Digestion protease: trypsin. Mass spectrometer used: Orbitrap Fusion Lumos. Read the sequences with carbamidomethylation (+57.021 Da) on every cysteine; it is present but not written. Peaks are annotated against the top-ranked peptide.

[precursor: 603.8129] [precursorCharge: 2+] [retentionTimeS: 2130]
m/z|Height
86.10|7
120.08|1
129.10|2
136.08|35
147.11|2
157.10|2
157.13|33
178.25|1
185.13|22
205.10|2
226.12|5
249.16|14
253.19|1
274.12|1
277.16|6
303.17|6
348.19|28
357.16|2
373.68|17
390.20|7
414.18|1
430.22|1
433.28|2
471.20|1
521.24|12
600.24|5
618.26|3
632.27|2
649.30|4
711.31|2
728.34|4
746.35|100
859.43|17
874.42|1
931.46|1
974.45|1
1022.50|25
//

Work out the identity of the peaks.
147.11 y1 +K
390.20 y4 +GGE
521.24 y5 +M
649.30 y6 +Q
746.35 y7 +P
373.68 y7++
859.43 y8 +L
430.22 y8++
1022.50 y9 +Y
185.13 b2 +AI
348.19 b3 +Y
129.10 y1-H2O
632.27 y6-NH3
728.34 y7-H2O
157.13 a2
226.12 PQ internal
249.16 IY-CO internal
277.16 IY internal
357.16 PQM internal
414.18 PQMG internal
471.20 PQMGG internal
600.24 PQMGGE internal
86.10 imm(L/I)
136.08 imm(Y)

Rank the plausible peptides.
  AIYLPQMGGEK, high

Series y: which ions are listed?
y1, y4, y5, y6, y7, y8 and y9.

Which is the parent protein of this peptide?
BACON domain-containing protein (CTM59_04120, A0A2M8TMX7), residues 125 to 135 (shared; other genes: 12).